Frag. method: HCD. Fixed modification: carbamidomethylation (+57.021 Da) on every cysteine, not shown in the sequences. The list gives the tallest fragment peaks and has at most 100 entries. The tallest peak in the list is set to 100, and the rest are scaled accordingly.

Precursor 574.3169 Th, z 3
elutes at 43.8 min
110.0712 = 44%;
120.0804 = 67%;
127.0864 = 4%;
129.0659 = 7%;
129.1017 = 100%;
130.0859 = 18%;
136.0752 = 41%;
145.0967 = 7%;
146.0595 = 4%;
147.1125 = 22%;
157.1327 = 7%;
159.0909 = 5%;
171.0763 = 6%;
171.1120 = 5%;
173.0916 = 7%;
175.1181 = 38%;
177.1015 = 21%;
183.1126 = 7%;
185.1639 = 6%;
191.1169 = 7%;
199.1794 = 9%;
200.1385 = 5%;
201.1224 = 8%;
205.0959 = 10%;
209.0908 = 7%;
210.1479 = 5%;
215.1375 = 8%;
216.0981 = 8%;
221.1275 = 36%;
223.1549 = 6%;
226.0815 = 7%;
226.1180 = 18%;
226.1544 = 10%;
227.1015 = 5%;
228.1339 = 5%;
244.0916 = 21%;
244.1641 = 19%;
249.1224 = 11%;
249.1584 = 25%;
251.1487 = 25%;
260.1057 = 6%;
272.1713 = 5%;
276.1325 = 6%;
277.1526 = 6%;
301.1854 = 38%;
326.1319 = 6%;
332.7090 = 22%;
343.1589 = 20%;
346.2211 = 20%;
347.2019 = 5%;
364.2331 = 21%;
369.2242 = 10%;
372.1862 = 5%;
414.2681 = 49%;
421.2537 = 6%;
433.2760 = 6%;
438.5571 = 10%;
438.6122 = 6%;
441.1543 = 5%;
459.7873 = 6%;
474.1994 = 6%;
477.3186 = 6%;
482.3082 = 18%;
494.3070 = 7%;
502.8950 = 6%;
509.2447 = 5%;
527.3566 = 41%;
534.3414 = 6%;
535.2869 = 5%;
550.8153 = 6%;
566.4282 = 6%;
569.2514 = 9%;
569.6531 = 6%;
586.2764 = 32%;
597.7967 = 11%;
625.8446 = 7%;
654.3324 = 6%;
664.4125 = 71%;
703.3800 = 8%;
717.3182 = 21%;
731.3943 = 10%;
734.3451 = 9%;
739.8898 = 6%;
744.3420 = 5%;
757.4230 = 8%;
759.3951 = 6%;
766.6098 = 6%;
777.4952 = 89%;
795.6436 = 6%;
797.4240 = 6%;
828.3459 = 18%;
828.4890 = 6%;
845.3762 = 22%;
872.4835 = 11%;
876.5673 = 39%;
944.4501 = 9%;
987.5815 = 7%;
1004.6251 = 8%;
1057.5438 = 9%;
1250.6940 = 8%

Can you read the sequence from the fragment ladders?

Precursor m/z 574.3169 at 3+ works out to 1719.929 Da neutral mass.

y series, read from the C-terminus, beginning at water plus a proton (19.018):
y1 147.1125: +128.0947 = K
y2 244.1641: +97.0516 = P
y3 301.1854: +57.0213 = G
y4 414.2681: +113.0827 = L/I
y5 527.3566: +113.0885 = L/I
y6 664.4125: +137.0559 = H
y7 777.4952: +113.0827 = L/I
y8 876.5673: +99.0721 = V
y9 1004.6251: +128.0578 = Q
y11 1250.6940: +246.0689 = a gap that may be D + M (this step gives no order)
What is left from the last y ion to MH+: 470.24 = a stretch that the mass alone does not identify

Start at 1.007 (a proton) and follow the b series from the N-terminus:
b? 372.1862: +371.1789 = a stretch that the mass alone does not identify
b? 586.2764: +214.0902 = a gap that may be D + V (this step gives no order)
b? 717.3182: +131.0418 = M
b? 845.3762: +128.0580 = Q
b? 944.4501: +99.0739 = V
b? 1057.5438: +113.0937 = L/I

Between the cleavages of b 372.1862 and y 1250.6940, by the precursor mass: 99.06 = V
Between the cleavages of b 586.2764 and y 1250.6940, by the precursor mass: 115.03 = D

What the steps support is (371.1789 Da)VDMQVLHLLGPK; they leave the rest open. L = Leu or Ile.

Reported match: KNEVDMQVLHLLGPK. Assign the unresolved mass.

Gap 371.1789 -> KNE (371.180)
Whole peptide: calculated 1719.934 Da, measured 1719.929.

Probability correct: 0.99
Fragment matches: H immonium (110.0712); y1-H2O (129.1017); y1-NH3 (130.0859); y1 (147.1125); internal-LG (171.1120); internal-QV-CO (200.1385); internal-NE-CO (216.0981); internal-LH-CO (223.1549); internal-NE-H2O (226.0815); b2-NH3 (226.1180); y2-H2O (226.1544); internal-QV (228.1339); internal-NE (244.0916); y2 (244.1641); internal-LH (251.1487); internal-MQ (260.1057); y3 (301.1854); y6^2+ (332.7090); internal-NEV (343.1589); internal-LHL (364.2331); b3 (372.1862); y4 (414.2681); internal-HLLG (421.2537); internal-VDMQ (474.1994); internal-LHLL (477.3186); y9-NH3^2+ (494.3070); y5 (527.3566); b5-NH3 (569.2514); b5 (586.2764); b10^2+ (597.7967); y11^2+ (625.8446); b11^2+ (654.3324); y6 (664.4125); b6 (717.3182); y13-NH3^2+ (731.3943); y7 (777.4952); b7-NH3 (828.3459); b7 (845.3762); y8 (876.5673); b8 (944.4501); y9-NH3 (987.5815); y9 (1004.6251); b9 (1057.5438); y11 (1250.6940)